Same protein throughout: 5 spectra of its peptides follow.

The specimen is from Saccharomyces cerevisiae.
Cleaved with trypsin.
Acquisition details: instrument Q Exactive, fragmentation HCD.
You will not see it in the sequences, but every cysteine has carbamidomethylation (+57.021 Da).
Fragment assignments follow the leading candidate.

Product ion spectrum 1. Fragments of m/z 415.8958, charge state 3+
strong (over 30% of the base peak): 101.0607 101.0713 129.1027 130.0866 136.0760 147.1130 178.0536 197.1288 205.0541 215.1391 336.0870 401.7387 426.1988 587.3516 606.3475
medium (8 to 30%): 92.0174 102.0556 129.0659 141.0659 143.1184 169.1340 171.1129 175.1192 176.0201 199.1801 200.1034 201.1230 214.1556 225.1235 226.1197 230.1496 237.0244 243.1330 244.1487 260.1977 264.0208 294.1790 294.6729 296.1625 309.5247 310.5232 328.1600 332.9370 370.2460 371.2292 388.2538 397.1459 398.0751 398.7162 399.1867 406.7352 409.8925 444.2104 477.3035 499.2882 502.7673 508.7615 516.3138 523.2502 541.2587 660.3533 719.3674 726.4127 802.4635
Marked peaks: {"y1 +K": 147.1130, "y4 +TTK": 477.3035, "y5 +E": 606.3475, "y7 +PV": 802.4635, "y7(2+)": 401.7387, "y9(2+) +SD": 502.7673, "b4": 444.2104, "b5 +P": 541.2587, "y1-18": 129.1027, "y1-17": 130.0866, "y4-18(2+)": 230.1496, "y5-18(2+)": 294.6729, "b2-17": 225.1235, "b4-18": 426.1988, "b5-18": 523.2502, "a1": 101.0713, "a2": 214.1556, "precursor-18(3+)": 409.8925, "internal SDPV": 399.1867, "imm. E": 102.0556}
Suggested sequence: QLSDPVETTKK
Estimated probability: 99%

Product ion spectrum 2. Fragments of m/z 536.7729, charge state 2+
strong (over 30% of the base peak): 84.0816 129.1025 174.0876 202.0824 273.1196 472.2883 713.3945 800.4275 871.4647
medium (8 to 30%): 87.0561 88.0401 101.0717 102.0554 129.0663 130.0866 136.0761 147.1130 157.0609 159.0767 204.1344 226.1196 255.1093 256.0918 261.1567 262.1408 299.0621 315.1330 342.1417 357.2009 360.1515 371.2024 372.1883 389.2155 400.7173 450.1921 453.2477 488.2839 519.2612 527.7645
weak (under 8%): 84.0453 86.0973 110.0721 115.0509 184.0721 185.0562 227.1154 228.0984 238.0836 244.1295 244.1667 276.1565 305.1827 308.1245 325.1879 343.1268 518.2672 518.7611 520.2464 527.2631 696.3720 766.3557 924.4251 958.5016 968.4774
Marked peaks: {"y1 +K": 147.1130, "y2 +N": 261.1567, "y3 +Q": 389.2155, "y4 +V": 488.2839, "y6 +PQ": 713.3945, "y6(2+)": 357.2009, "y7 +S": 800.4275, "y7(2+)": 400.7173, "y8 +A": 871.4647, "y9 +S": 958.5016, "b2 +NS": 202.0824, "b3 +A": 273.1196, "b4 +S": 360.1515, "y1-18": 129.1025, "y1-17": 130.0866, "y2-17": 244.1295, "y3-18": 371.2024, "y3-17": 372.1883, "y6-17": 696.3720, "b2-18": 184.0721, "b2-17": 185.0562, "b3-18": 255.1093, "b3-17": 256.0918, "b4-18": 342.1417, "b4-17": 343.1268, "a1": 87.0561, "a2": 174.0876, "precursor-18(2+)": 527.7645, "internal SA": 159.0767, "internal PQ": 226.1196, "internal PQV": 325.1879, "internal PQVQ": 453.2477, "imm. Q-17": 84.0453, "imm. K-17": 84.0816, "imm. Q": 101.0717}
Suggested sequence: NSASPQVQNK
Estimated probability: 99%

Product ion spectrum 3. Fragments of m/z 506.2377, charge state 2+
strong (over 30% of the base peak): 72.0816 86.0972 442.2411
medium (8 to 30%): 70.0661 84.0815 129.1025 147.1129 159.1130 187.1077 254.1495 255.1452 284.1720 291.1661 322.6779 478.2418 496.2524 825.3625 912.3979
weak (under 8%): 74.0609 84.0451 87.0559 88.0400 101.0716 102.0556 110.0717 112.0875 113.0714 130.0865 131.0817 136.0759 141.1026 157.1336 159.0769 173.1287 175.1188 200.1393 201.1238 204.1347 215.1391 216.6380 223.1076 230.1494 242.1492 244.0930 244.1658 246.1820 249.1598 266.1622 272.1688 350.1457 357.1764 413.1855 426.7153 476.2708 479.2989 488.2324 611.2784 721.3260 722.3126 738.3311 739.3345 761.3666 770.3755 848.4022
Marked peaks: {"y1 +K": 147.1129, "y2 +V": 246.1820, "y4 +TE": 476.2708, "y6 +DM[Oxidation]": 738.3311, "y7 +S": 825.3625, "y7(2+)": 413.1855, "y8 +S": 912.3979, "b2 +VS": 187.1077, "y1-18": 129.1025, "y1-17": 130.0865, "y7-64": 761.3666, "y8-64": 848.4022, "a2": 159.1130, "imm. V": 72.0816, "imm. T": 74.0609, "imm. E-18": 84.0451, "imm. K-17": 84.0815, "imm. D": 88.0400, "imm. E": 102.0556}
Suggested sequence: VSSDM[Oxidation]TEVK
Estimated probability: 99%

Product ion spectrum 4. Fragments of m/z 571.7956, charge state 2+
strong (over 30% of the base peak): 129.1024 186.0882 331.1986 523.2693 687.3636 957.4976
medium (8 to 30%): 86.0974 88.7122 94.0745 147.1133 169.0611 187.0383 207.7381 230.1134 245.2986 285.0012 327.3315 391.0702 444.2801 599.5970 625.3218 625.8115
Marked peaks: {"y1 +K": 147.1133, "y3 +PS": 331.1986, "y4 +L": 444.2801, "y6 +DQ": 687.3636, "y9 +GNV": 957.4976, "b2 +GQ": 186.0882, "y1-18": 129.1024, "b2-17": 169.0611, "imm. L/I": 86.0974}
Suggested sequence: GQGNVDQLPSK
Estimated probability: 99%

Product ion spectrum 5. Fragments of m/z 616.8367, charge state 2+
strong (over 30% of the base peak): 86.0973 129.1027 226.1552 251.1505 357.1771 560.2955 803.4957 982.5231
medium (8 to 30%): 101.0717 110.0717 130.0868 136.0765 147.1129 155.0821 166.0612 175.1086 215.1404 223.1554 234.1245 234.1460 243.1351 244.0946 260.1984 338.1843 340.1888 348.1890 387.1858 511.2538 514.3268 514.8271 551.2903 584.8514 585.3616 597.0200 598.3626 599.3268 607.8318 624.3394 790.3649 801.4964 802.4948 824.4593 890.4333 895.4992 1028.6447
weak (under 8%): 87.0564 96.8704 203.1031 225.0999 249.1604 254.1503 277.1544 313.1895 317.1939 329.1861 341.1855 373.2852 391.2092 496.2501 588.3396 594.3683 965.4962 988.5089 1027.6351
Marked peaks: {"y1 +K": 147.1129, "y2 +S": 234.1460, "y3 +N": 348.1890, "y4 +Y": 511.2538, "y5 +I": 624.3394, "y7 +SL": 824.4593, "y8 +A": 895.4992, "y9 +S": 982.5231, "y10(2+) +H": 560.2955, "b2 +LH": 251.1505, "b3 +S": 338.1843, "b5 +AS": 496.2501, "y1-18": 129.1027, "y1-17": 130.0868, "y9-17": 965.4962, "y10-18(2+)": 551.2903, "b4-18": 391.2092, "a2": 223.1554, "precursor-18(2+)": 607.8318, "internal HS": 225.0999, "internal IY-28": 249.1604, "internal IY": 277.1544, "imm. L/I": 86.0973, "imm. N": 87.0564, "imm. H": 110.0717, "imm. Y": 136.0765}
Suggested sequence: LHSASLIYNSK
Estimated probability: 99%

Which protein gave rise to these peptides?
U3 small nucleolar RNA-associated protein 10 (UTP10, P42945).